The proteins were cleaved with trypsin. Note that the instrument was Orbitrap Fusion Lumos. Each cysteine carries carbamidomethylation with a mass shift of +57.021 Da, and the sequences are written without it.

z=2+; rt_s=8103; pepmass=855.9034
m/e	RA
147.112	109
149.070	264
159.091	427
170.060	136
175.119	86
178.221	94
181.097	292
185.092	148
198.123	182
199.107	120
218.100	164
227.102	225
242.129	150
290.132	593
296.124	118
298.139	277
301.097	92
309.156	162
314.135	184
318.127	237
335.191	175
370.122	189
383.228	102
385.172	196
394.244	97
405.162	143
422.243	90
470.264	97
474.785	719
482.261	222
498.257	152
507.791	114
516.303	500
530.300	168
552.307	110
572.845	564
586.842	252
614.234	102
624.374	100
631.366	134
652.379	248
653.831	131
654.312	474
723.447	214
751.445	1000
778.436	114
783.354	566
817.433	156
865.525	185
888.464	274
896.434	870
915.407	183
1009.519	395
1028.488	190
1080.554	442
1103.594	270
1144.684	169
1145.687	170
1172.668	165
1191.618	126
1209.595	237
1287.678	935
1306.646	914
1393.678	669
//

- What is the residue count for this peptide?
  The peptide has 15 residues.

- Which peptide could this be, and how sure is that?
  {"WMSPEAILEGDFSTK": "99%"}

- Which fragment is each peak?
    147.112 y1
  159.091 immonium W
  290.132 a2
  296.124 internal SPE-H2O
  298.139 internal PEA
  314.135 internal SPE
  318.127 b2
  335.191 y3
  385.172 internal SPEA
  405.162 b3
  482.261 y4
  653.831 y12++
  654.312 y6
  783.354 y7
  896.434 y8
  1009.519 y9
  1080.554 y10
  1209.595 y11
  1306.646 y12
  1393.678 y13

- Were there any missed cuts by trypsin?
  No missed sites.